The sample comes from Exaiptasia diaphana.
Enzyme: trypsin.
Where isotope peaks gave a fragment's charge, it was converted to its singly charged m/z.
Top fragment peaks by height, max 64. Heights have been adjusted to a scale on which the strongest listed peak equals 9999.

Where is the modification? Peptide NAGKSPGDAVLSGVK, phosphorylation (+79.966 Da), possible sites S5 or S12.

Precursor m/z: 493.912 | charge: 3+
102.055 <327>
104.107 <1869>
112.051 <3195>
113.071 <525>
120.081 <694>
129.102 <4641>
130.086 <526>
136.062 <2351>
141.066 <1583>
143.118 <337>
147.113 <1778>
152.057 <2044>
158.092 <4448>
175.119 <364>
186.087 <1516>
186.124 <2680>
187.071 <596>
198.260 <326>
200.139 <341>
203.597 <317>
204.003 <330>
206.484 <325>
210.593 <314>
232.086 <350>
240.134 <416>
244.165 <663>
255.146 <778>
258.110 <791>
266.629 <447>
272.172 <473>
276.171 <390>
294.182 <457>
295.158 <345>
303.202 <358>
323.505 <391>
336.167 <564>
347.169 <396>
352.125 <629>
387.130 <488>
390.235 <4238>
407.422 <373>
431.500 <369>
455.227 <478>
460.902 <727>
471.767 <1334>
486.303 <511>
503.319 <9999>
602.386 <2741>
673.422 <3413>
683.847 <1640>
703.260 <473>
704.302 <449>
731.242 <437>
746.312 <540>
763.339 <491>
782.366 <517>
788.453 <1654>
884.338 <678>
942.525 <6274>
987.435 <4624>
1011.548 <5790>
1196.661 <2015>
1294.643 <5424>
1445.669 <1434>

NAGKS[Phospho]PGDAVLSGVK, modified at S5. With the modification on S5 there is a fit to y4 at 390.235, y5 at 503.319 and y10 at 942.525; with it on S12 there is not.

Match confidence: 99%
Peaks accounted for:
503.319 y5
942.525 y10
1011.548 y11-H3PO4
1294.643 y13
129.102 y1-H2O
158.092 a2
390.235 y4
673.422 y7
602.386 y6
186.124 GK internal
1196.661 y13-H3PO4
147.113 y1
788.453 y8
186.087 b2
471.767 y10++
187.071 DA internal
130.086 y1-NH3
303.202 y3